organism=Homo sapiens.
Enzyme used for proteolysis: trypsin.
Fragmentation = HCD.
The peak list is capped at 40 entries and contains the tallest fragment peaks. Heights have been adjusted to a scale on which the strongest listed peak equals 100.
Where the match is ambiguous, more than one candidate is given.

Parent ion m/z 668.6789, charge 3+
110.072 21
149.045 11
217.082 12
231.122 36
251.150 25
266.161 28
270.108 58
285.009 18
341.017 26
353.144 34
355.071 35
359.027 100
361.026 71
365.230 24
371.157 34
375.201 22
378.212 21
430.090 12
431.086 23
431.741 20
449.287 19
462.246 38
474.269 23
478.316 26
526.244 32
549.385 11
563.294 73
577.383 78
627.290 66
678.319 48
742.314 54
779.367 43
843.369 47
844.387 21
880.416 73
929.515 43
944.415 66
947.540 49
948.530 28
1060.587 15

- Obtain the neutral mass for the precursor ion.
  Result 2003.015 Da; calc: (m/z − 1.00728) × 3.

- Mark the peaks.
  {"imm(H)": 110.072, "b2": 266.161, "internal PGD": 270.108, "internal PGDT": 371.157, "internal HLVV": 449.287, "y4-CH4SO": 462.246, "b9^2": 474.269, "b4": 478.316, "y4": 526.244, "a5": 549.385, "y5-CH4SO": 563.294, "b5": 577.383, "y5": 627.290, "y6-CH4SO": 678.319, "y6": 742.314, "y7-CH4SO": 779.367, "y7": 843.369, "y8-CH4SO": 880.416, "b9-H2O": 929.515, "y8": 944.415, "b9": 947.540}

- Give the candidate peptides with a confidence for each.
  KHLVVPGDTITTDTGFM[Oxidation]R
ID confidence: 0.99